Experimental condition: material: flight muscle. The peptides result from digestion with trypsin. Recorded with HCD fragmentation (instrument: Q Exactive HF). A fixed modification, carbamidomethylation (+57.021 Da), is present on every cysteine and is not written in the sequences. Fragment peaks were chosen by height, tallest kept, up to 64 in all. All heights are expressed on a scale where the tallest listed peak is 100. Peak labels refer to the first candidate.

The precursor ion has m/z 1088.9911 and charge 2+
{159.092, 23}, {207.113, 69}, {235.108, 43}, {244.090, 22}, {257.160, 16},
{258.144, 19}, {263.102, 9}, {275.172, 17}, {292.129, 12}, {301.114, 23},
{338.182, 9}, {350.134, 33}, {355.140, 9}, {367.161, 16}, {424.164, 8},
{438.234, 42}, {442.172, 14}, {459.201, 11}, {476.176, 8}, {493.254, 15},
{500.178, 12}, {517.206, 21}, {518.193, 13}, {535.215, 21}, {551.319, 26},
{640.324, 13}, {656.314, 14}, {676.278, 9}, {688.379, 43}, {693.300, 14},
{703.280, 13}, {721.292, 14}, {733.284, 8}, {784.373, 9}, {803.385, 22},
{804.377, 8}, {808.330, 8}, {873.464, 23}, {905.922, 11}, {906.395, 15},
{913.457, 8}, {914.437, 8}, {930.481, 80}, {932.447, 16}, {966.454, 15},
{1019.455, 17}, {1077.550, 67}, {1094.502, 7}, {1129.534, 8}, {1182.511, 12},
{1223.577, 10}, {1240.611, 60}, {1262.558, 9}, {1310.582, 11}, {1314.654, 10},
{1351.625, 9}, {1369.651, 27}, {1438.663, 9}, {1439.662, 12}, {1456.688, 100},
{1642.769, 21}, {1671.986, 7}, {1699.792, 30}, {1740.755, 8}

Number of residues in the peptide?
The peptide is 18 residues long.

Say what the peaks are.
275.172	y2+ +QK
438.234	y3+ +Y
551.319	y4+ +L
688.379	y5+ +H
873.464	y7+ +GQ
930.481	y8+ +G
1077.550	y9+ +F
1240.611	y10+ +Y
1369.651	y11+ +E
1456.688	y12+ +S
1642.769	y13+ +W
1699.792	y14+ +G
914.437	y15++ +Q
235.108	b2+ +SF
350.134	b3+ +D
535.215	b5+ +QG
721.292	b6+ +W
808.330	b7+ +S
257.160	y2-H2O+
258.144	y2-NH3+
913.457	y8-NH3+
1223.577	y10-NH3+
1438.663	y12-H2O+
1439.662	y12-NH3+
905.922	y15-NH3++
517.206	b5-H2O+
518.193	b5-NH3+
703.280	b6-H2O+
207.113	a2+
693.300	a6+
263.102	int FD
292.129	int YQ
301.114	int DQG
459.201	int QGWS
159.092	W immonium

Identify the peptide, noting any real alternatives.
{"SFDQGWSEYFGGQHLYQK": 0.99}